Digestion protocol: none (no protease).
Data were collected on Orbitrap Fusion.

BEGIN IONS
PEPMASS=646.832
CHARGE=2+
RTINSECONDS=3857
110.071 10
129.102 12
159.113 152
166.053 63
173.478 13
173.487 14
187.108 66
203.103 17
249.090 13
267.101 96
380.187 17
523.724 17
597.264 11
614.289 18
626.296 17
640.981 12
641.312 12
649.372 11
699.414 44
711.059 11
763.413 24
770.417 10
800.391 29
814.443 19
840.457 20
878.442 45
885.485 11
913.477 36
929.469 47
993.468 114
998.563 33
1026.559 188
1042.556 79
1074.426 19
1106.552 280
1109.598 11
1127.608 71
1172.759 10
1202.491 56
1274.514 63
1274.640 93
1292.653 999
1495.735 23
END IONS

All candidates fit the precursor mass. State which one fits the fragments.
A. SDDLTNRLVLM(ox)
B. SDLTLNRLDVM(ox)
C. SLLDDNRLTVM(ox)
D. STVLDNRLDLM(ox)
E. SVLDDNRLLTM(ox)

Which one? E, SVLDDNRLLTM(ox).

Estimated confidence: almost certain
Ions assigned: 1292.653 prec, 1106.552 y9, 1026.559 b9, 159.113 a2, 993.468 y8, 267.101 y2, 1042.556 y9-CH4SO, 1127.608 b10, 187.108 b2, 166.053 y1, 929.469 y8-CH4SO, 878.442 y7, 699.414 y6-CH4SO, 913.477 b8, 998.563 a9, 800.391 b7, 763.413 y6, 814.443 y7-CH4SO, 203.103 y2-CH4SO, 380.187 y3, 249.090 y2-H2O, 1109.598 b10-H2O, 649.372 y5, 885.485 a8